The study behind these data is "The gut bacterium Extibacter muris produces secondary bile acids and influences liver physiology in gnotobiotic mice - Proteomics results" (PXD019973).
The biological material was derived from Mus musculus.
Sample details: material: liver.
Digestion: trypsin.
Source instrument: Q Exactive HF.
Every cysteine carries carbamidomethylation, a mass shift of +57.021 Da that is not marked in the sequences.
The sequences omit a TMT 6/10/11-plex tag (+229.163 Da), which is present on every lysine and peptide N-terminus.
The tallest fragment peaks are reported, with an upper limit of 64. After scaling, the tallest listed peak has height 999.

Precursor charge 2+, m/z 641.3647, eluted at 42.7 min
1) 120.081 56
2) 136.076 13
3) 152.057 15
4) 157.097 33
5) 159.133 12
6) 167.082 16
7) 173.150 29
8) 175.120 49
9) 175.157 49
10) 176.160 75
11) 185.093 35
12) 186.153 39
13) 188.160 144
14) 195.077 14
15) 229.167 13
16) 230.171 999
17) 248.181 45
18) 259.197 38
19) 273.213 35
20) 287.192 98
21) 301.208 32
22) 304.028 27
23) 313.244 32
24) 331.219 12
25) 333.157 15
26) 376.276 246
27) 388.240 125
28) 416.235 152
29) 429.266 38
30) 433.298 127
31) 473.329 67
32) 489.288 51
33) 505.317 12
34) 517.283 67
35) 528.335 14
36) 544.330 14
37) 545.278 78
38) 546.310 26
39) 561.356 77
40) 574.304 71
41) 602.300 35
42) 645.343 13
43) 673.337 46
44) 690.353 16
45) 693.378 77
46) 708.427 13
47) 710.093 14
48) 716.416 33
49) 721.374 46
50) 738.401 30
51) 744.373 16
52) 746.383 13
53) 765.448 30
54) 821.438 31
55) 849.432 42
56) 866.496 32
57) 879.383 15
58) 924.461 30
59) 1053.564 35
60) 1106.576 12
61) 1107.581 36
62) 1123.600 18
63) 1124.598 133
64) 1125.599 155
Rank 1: GETGFQGK, 99%
Formula: C51[13C]8H94N12[15N]2O17
Theoretical neutral mass: 1280.7130 Da
Error: +1.4 ppm
Bond coverage: 7 of 7
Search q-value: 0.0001
Measured neutral mass: 1280.715 Da
Ion assignments:
1) 120.081 56 immonium F
2) 136.076 13 ?
3) 152.057 15 ?
4) 157.097 33 ?
5) 159.133 12 ?
6) 167.082 16 ?
7) 173.150 29 ?
8) 175.120 49 ?
9) 175.157 49 ?
10) 176.160 75 ?
11) 185.093 35 ?
12) 186.153 39 ?
13) 188.160 144 ?
14) 195.077 14 ?
15) 229.167 13 ?
16) 230.171 999 whole tag
17) 248.181 45 ?
18) 259.197 38 a1
19) 273.213 35 ?
20) 287.192 98 b1
21) 301.208 32 ?
22) 304.028 27 ?
23) 313.244 32 ?
24) 331.219 12 ?
25) 333.157 15 internal GFQ
26) 376.276 246 y1
27) 388.240 125 a2
28) 416.235 152 b2
29) 429.266 38 ?
30) 433.298 127 y2
31) 473.329 67 ?
32) 489.288 51 a3
33) 505.317 12 ?
34) 517.283 67 b3
35) 528.335 14 ?
36) 544.330 14 y3-NH3
37) 545.278 78 ?
38) 546.310 26 a4
39) 561.356 77 y3
40) 574.304 71 b4
41) 602.300 35 ?
42) 645.343 13 ?
43) 673.337 46 ?
44) 690.353 16 ?
45) 693.378 77 a5
46) 708.427 13 y4
47) 710.093 14 ?
48) 716.416 33 ?
49) 721.374 46 b5
50) 738.401 30 ?
51) 744.373 16 ?
52) 746.383 13 ?
53) 765.448 30 y5
54) 821.438 31 a6
55) 849.432 42 b6
56) 866.496 32 y6
57) 879.383 15 ?
58) 924.461 30 ?
59) 1053.564 35 ?
60) 1106.576 12 ?
61) 1107.581 36 ?
62) 1123.600 18 ?
63) 1124.598 133 ?
64) 1125.599 155 ?